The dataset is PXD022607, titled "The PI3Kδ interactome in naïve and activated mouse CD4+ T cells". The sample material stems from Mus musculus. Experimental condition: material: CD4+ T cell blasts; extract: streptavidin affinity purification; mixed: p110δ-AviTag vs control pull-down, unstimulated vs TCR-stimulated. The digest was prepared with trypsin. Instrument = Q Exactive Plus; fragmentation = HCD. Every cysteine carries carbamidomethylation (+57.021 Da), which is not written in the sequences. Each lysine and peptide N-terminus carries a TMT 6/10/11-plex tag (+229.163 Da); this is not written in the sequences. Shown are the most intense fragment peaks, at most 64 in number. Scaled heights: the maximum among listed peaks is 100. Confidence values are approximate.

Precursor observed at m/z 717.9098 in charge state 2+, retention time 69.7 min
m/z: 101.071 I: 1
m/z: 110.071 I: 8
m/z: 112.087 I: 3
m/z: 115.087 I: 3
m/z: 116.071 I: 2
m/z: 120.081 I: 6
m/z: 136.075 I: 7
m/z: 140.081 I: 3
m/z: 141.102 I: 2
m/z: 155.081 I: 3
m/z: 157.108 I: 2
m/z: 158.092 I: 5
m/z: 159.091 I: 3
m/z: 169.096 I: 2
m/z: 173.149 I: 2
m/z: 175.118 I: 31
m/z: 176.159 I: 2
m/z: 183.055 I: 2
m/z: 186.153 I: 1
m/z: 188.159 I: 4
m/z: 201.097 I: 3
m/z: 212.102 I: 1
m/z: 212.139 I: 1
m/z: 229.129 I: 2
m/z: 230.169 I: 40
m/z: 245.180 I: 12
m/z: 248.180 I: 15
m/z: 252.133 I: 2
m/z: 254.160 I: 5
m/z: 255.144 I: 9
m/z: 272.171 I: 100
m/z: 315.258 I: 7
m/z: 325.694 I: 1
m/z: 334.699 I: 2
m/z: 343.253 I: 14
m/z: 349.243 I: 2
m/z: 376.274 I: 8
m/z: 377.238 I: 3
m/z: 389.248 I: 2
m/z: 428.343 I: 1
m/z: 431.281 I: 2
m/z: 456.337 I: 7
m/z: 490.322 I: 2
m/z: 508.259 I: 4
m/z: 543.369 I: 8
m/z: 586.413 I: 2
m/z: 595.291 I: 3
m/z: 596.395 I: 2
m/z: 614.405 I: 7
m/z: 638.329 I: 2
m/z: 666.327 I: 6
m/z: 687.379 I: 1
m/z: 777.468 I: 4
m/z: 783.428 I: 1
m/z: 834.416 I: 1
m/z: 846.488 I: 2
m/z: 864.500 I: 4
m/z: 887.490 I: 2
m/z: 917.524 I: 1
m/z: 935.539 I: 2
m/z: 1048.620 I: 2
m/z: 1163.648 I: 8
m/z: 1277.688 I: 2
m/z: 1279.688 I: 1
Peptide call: LLSAYSAIDPR
How sure: very strong, 99%
PTMs: only the fixed ones | Formula: C62[13C]4H108N15[15N]O19 | Mass error: -2.1 ppm | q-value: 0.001
Labelled peaks:
  175.118 y1+
  272.171 y2+
  343.253 b1+
  456.337 b2+
  543.369 b3+
  614.405 b4+
  777.468 b5+
  864.500 b6+
  935.539 b7+
  1048.620 b8+
  1163.648 b9+
  157.108 y1-H2O+
  158.092 y1-NH3+
  254.160 y2-H2O+
  255.144 y2-NH3+
  596.395 b4-H2O+
  846.488 b6-H2O+
  917.524 b7-H2O+
  315.258 a1+
  428.343 a2+
  586.413 a4+
  112.087 imm R-NH3
  136.075 imm Y
  230.169 tag ion